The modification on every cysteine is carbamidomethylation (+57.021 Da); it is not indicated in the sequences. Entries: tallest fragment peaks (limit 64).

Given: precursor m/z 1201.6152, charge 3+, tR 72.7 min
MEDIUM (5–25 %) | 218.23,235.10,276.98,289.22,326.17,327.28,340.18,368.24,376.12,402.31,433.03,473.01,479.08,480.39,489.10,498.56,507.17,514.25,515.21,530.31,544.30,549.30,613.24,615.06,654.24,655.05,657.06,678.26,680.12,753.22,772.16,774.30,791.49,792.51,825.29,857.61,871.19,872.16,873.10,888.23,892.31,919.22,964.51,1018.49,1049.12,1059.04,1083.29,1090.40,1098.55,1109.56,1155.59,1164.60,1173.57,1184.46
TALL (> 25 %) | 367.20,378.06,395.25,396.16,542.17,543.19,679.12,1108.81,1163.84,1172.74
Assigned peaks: 218.23 is y2 | 289.22 is y3 | 367.20 is a4 | 395.25 is b4 | 396.16 is b4 13C | 402.31 is y4 | 514.25 is a5 | 542.17 is b5 | 615.06 is y11++ | 678.26 is y6 | 679.12 is y12++ | 791.49 is y7 | 857.61 is y15++ | 964.51 is y17++
Likeliest peptide: [-17.0265]-QIGLFDDFEVIQTADDVEEVKPNPELYLLAAK, 98%
Elemental formula: C165H252N36O54; Theoretical neutral mass: 3601.8080 Da; Mass error: +4.4 ppm; Backbone bonds with an ion: 11 of 31; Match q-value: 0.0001; Protein match: Putative phosphatase YhcW (yhcW, P54607)

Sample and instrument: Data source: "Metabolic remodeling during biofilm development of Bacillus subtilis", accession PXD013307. The sample was prepared from Bacillus subtilis subsp. subtilis NCIB 3610 = ATCC 6051 = DSM 10. Experimental condition: strain: NCIB 3610; material: pellicle biofilm cells; time: 32 h. Enzyme used for proteolysis: trypsin. Fragmentation type: HCD. Low-resolution MS/MS; allow 0.5 m/z on fragment masses.